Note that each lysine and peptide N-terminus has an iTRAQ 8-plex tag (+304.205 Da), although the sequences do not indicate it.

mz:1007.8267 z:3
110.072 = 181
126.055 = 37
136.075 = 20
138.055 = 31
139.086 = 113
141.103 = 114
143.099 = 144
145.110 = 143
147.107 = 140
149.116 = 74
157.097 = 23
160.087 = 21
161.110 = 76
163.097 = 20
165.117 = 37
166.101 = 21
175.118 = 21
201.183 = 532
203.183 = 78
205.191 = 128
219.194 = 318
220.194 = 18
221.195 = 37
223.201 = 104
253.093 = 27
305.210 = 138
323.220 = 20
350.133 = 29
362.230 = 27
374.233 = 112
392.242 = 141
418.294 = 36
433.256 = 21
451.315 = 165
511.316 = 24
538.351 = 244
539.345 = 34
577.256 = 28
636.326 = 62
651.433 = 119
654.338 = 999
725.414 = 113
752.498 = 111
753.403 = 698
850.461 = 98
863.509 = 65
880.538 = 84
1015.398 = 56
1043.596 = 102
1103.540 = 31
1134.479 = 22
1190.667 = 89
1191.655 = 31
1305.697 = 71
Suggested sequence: SFDVPPPSM(+15.99)DEGHDFYQTISK (prob. 99%)
PTMs: oxidation on M9; Chemical formula: C121[13C]14H201N31[15N]2O43S; Precursor mass error: -3.5 ppm; From protein: Phosphoglycerate mutase (A0A3Q1G514); Residues: 118-138; Species: Acanthochromis polyacanthus
Fragment annotation: 110.07: imm(H), 136.08: imm(Y), 253.09: int(HD), 305.21: tag ion, 392.24: b1, 451.32: y1, 511.32: a2, 538.35: y2, 636.33: b3-H2O, 651.43: y3, 654.34: b3, 725.41: a4, 753.40: b4, 850.46: b5, 863.51: y5-NH3, 880.54: y5, 1043.60: y6, 1190.67: y7, 1305.70: y8

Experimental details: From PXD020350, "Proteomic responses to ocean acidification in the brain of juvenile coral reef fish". Source species: Acanthochromis polyacanthus. Sample details: material: whole brain; time: juvenile, 5 weeks old; extract: protein, tryptic peptides, SCX fractionated; mixed channels: control and elevated CO2 (short-term, long-term, inter-generational) for sensitive and tolerant parental phenotypes. Protease: trypsin. Instrument = Q Exactive HF.